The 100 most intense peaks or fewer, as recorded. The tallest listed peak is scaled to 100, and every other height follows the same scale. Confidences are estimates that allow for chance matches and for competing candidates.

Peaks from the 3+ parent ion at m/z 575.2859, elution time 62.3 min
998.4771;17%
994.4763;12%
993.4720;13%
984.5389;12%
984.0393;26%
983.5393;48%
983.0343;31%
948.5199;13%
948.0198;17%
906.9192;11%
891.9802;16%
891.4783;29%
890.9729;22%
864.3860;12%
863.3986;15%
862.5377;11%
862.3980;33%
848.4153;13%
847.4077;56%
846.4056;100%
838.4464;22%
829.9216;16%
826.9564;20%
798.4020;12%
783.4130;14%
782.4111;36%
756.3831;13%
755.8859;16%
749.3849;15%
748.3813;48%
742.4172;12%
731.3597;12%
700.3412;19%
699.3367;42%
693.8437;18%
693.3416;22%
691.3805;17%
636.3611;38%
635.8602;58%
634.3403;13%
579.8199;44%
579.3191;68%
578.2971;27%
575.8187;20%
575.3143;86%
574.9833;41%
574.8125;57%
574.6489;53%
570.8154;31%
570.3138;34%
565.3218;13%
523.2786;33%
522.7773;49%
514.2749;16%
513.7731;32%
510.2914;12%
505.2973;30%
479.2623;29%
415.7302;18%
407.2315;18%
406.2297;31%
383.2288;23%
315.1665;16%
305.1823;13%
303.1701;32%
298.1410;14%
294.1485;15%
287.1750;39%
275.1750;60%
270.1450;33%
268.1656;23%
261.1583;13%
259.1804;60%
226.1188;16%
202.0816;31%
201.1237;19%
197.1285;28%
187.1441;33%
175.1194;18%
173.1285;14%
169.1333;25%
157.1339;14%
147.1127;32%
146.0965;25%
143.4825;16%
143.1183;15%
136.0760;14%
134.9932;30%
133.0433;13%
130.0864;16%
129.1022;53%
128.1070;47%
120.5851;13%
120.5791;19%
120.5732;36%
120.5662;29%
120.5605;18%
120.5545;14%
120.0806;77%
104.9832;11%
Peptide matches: no peptide assigned
Observed mass: 1722.836 Da

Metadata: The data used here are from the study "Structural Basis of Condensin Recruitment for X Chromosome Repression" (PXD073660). This one is from Caenorhabditis elegans. The study asks how the C. elegans dosage compensation condensin IDC is recruited to the X chromosomes and identifies SDC-3 as an adaptor binding the DPY-27 elbow. Purified recombinant condensin IDC subcomplexes and SDC-3 fragments were cross-linked with BS3 and analysed by cross-linking mass spectrometry to support cryo-EM structural modelling. The sample: treatment: BS3 cross-linking; dose: 0.5 mM BS3; extract: in-gel trypsin digest of cross-linked bands. Peptides were generated by digestion with trypsin. MS used: Orbitrap Ascend.